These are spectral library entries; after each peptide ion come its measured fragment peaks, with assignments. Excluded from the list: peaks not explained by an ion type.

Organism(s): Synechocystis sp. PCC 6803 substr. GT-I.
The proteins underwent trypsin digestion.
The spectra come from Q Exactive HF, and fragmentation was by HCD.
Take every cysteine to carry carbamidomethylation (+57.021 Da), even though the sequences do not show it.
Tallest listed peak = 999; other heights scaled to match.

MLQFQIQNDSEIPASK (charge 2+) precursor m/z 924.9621
  129.102 25 y(1)-H2O
  147.113 19 y(1)
  169.097 18 int(PA)
  183.149 29 int(IP-CO)
  211.144 31 int(IP)
  217.082 34 int(SE)
  217.137 149 a(2)
  234.145 123 y(2)
  242.150 74 int(LQ)
  245.132 95 b(2)
  248.139 27 int(QF-CO)
  256.129 40 int(PAS)
  276.134 78 int(QF)
  305.182 36 y(3)
  330.166 20 int(SEI)
  373.190 237 b(3)
  384.224 50 y(4)-H2O
  389.219 41 int(LQF)
  402.235 999 y(4)
  404.193 70 int(QFQ)
  415.199 24 y(8)-NH3++
  492.263 23 a(4)
  515.319 90 y(5)
  517.276 36 int(LQFQ)
  520.259 77 b(4)
  631.286 27 b(5)-NH3
  648.318 89 b(5)
  731.393 54 y(7)
  744.375 30 b(6)-NH3
  761.402 67 b(6)
  793.894 37 y(14)-H2O++
  846.421 44 y(8)
  889.462 22 b(7)
  960.464 118 y(9)
  1070.511 35 y(10)-H2O
  1071.498 88 y(10)-NH3
  1088.523 189 y(10)
  1201.607 199 y(11)
  1312.643 51 y(12)-NH3
  1317.582 21 b(11)-NH3
  1329.664 101 y(12)
  1476.731 139 y(13)
Conf.: 0.99

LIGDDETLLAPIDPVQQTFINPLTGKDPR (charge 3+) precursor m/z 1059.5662
  227.175 56 b(2)
  245.077 17 int(DE)
  257.125 21 int(QQ)
  272.172 999 y(2)
  284.197 21 b(3)
  286.140 21 int(IGD)
  288.083 17 int(GDD)
  325.187 22 int(PVQ)
  326.171 74 int(PID)
  346.124 17 int(DET)
  387.201 19 y(3)
  397.208 32 int(APID)
  399.224 32 b(4)
  401.167 40 int(IGDD)
  459.210 22 int(DETL)
  514.251 32 b(5)
  643.292 17 b(6)
  650.349 23 int(PIDPVQ)
  673.363 30 y(6)
  716.348 30 a(7)
  726.328 113 b(7)-H2O
  744.341 134 b(7)
  829.431 31 a(8)
  839.412 62 b(8)-H2O
  857.424 107 b(8)
  883.504 98 y(8)
  905.994 249 y(16)++
  952.497 27 b(9)-H2O
  963.508 47 y(17)++
  970.508 32 b(9)
  997.543 101 y(9)
  1023.537 22 b(10)-H2O
  1041.542 44 b(10)
  1068.576 384 y(19)++
  1104.095 254 y(20)++
  1110.626 48 y(10)
  1160.637 138 y(21)++
  1217.182 39 y(22)++
  1217.681 75 y(22)++ iso1
  1257.687 72 y(11)
  1267.705 34 y(23)++
  1268.205 60 y(23)++ iso1
  1358.746 74 y(12)
  1475.760 25 y(27)++
  1476.265 50 y(27)++ iso1
  1486.800 49 y(13)
  1614.860 47 y(14)
  1810.981 80 y(16)
  2136.147 31 y(19)
Conf.: 0.99